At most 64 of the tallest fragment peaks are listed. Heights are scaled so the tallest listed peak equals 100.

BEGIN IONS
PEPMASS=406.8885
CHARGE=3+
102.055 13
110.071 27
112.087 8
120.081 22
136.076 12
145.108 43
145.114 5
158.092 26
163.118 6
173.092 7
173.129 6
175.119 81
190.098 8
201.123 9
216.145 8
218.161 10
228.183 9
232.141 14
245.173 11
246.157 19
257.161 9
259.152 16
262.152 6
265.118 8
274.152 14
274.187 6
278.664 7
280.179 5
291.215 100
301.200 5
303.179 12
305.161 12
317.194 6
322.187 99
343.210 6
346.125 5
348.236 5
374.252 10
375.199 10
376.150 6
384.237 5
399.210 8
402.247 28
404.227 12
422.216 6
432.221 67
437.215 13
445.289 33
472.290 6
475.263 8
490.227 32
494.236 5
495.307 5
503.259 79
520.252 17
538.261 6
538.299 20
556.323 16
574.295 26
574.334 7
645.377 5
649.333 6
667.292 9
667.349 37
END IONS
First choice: [+144.1021]-SAEAAAEAT[-18.0106]K[+144.1021] (prob. 90%)
Calculated mass: 1217.6496 Da; Cleavages seen: 9 of 9; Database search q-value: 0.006; Source protein: Triokinase/FMN cyclase (Tkfc, Q8VC30); Location: 526-535; Protein's organism: Mus musculus; Neutral mass: 1217.644 Da; Stretches of unproven order: none
Interpreted peaks: 102.06 = imm. E; 145.11 = tag ion; 232.14 = b1; 274.19 = y1-NH3; 278.66 = y4-H2O^2+; 291.22 = y1; 303.18 = b2; 374.25 = y2; 404.23 = a3; 432.22 = b3; 445.29 = y3; 475.26 = a4; 503.26 = b4; 556.32 = y4-H2O; 574.30 = b5; 574.33 = y4

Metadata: The biological material was derived from Mus musculus. Proteins were subjected to digestion with trypsin. Acquisition was done on Q Exactive.